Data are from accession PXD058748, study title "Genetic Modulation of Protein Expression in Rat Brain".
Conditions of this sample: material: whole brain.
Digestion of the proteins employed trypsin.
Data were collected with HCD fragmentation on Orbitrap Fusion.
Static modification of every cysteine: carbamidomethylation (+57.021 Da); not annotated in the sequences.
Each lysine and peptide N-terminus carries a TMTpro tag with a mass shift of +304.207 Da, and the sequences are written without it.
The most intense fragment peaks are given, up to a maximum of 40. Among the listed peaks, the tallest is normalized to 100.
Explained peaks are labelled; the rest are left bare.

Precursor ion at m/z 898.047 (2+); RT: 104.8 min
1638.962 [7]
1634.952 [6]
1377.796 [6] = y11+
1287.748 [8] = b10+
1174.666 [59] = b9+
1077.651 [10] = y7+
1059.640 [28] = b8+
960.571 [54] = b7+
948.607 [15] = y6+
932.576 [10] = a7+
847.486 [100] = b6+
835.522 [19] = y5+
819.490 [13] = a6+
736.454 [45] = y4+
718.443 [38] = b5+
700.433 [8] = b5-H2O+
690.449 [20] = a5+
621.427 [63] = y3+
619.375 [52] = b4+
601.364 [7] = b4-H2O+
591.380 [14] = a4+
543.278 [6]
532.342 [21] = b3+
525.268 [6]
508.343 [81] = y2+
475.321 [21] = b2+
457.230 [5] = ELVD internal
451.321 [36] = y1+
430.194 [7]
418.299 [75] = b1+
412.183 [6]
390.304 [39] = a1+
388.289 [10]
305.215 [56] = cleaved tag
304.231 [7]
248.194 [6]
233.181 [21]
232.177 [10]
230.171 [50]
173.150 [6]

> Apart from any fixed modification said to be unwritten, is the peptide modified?
No modification to report.

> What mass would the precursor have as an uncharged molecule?
The calculation (m/z − 1.00728) × 2 returns 1794.079 Da.

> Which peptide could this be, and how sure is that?
LGGSVELVDIGK (very strong)

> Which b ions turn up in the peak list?
b1, b2, b3, b4, b5, b6, b7, b8, b9 and b10.

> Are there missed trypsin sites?
Missed cleavages: none.

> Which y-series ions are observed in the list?
y1, y2, y3, y4, y5, y6, y7 and y11.